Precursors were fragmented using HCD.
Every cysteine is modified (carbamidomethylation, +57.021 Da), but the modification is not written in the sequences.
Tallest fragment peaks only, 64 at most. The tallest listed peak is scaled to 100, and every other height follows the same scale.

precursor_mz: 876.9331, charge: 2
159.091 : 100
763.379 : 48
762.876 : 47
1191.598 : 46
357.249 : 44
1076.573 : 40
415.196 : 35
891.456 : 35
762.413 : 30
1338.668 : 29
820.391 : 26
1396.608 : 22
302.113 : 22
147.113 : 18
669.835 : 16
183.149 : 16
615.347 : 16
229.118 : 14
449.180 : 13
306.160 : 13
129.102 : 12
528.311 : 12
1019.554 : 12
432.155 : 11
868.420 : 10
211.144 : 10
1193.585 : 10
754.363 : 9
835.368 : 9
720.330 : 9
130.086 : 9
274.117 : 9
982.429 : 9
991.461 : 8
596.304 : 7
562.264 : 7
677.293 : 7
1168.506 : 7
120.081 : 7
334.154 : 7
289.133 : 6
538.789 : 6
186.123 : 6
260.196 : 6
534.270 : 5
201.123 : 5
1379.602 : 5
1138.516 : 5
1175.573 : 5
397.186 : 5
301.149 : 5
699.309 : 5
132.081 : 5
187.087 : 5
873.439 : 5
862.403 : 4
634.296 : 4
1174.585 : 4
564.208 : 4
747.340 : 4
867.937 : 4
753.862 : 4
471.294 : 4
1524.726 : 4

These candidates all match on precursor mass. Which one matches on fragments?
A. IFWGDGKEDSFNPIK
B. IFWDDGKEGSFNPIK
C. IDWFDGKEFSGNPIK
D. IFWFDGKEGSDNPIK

Answer: C (IDWFDGKEFSGNPIK).

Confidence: 0.99
Peak assignments:
m/z 147.113: y1 +K
m/z 260.196: y2 +I
m/z 357.249: y3 +P
m/z 471.294: y4 +N
m/z 528.311: y5 +G
m/z 615.347: y6 +S
m/z 762.413: y7 +F
m/z 891.456: y8 +E
m/z 1019.554: y9 +K
m/z 1076.573: y10 +G
m/z 538.789: y10 2+
m/z 1191.598: y11 +D
m/z 596.304: y11 2+
m/z 1338.668: y12 +F
m/z 669.835: y12 2+
m/z 762.876: y13 2+ +W
m/z 820.391: y14 2+ +D
m/z 229.118: b2 +ID
m/z 415.196: b3 +W
m/z 562.264: b4 +F
m/z 677.293: b5 +D
m/z 862.403: b7 +GK
m/z 991.461: b8 +E
m/z 1138.516: b9 +F
m/z 1396.608: b12 +SGN
m/z 747.340: b13 2+ +P
m/z 129.102: y1-H2O
m/z 130.086: y1-NH3
m/z 873.439: y8-H2O
m/z 754.363: y13-NH3 2+
m/z 397.186: b3-H2O
m/z 1379.602: b12-NH3
m/z 201.123: a2
m/z 534.270: a4
m/z 868.420: parent-NH3 2+
m/z 183.149: int. PI-CO
m/z 186.123: int. GK
m/z 211.144: int. PI
m/z 274.117: int. DW-CO
m/z 301.149: int. DGK
m/z 302.113: int. DW
m/z 306.160: int. WF-CO
m/z 334.154: int. WF
m/z 449.180: int. DWF
m/z 564.208: int. DWFD
m/z 120.081: immonium F
m/z 159.091: immonium W
m/z 763.379: y13 2+ isotope